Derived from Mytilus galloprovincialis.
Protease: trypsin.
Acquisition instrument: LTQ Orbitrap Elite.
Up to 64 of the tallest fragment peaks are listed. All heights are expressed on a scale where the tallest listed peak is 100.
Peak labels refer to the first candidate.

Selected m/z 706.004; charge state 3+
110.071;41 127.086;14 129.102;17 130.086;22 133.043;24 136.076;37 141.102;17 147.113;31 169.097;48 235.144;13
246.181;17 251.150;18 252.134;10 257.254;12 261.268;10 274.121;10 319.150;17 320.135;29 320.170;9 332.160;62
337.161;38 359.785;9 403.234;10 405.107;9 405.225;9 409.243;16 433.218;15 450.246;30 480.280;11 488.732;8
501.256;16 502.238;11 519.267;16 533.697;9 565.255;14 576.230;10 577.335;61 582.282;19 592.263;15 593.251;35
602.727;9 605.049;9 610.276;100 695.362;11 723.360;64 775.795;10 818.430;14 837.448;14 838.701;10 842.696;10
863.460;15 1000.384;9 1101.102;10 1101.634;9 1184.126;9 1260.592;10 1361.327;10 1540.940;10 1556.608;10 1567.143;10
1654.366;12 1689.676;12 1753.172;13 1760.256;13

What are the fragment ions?
147.113  y1 +K
246.181  y2 +V
409.243  y3 +Y
480.280  y4 +A
577.335  y5 +P
337.161  b3 +QAH
450.246  b4 +L
610.276  b5 +C[Carbamidomethyl]
723.360  b6 +I
129.102  y1-18
130.086  y1-17
319.150  b3-18
320.135  b3-17
433.218  b4-17
592.263  b5-18
593.251  b5-17
818.430  b7-18
582.282  a5
695.362  a6
141.102  internal PA-28
169.097  internal PA
251.150  internal HL
274.121  internal LC[Carbamidomethyl]
332.160  internal PAY
405.107  internal C[Carbamidomethyl]DE
110.071  imm. H
133.043  imm. C(cam)
136.076  imm. Y

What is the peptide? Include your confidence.
QAHLC[Carbamidomethyl]ILANNC[Carbamidomethyl]DEPAYVK [99%]

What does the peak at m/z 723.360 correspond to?
m/z: 723.360 | Ion: b6 | Description: the first 6 residues (QAHLCI), charge 1+

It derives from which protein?
40S ribosomal protein S12 (MGAL_10B089886, A0A8B6D961), residues 52 to 69.